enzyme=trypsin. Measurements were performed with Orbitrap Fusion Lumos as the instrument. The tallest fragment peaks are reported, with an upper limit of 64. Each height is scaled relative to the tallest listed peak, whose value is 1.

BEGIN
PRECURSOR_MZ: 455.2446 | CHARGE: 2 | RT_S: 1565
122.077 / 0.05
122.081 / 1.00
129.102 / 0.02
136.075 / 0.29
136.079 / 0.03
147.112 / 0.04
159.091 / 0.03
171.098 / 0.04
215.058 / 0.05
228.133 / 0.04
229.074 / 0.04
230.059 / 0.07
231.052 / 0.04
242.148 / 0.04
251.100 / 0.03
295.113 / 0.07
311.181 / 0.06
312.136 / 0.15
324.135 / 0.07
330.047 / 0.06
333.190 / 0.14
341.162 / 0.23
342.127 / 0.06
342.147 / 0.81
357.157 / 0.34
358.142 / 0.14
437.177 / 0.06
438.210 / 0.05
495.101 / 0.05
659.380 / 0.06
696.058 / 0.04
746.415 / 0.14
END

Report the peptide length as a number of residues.
Number of residues: 7.

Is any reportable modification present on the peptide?
Negative.

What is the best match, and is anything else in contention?
YSVNLWK
Probability correct: 95%

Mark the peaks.
- y1-H2O, 129.102
- imm Y, 136.075
- y1, 147.112
- imm W, 159.091
- b2, 251.100
- y2, 333.190
- y5, 659.380
- y6, 746.415

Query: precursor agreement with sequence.
The calculated m/z comes out at 455.2451, for an error of -1.0 ppm.

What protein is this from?
Serine/threonine-protein phosphatase (SS50377_15066, V6LKF3), residues 141 to 147.

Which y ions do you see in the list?
y1, y2, y5 and y6.

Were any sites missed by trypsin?
No site was missed.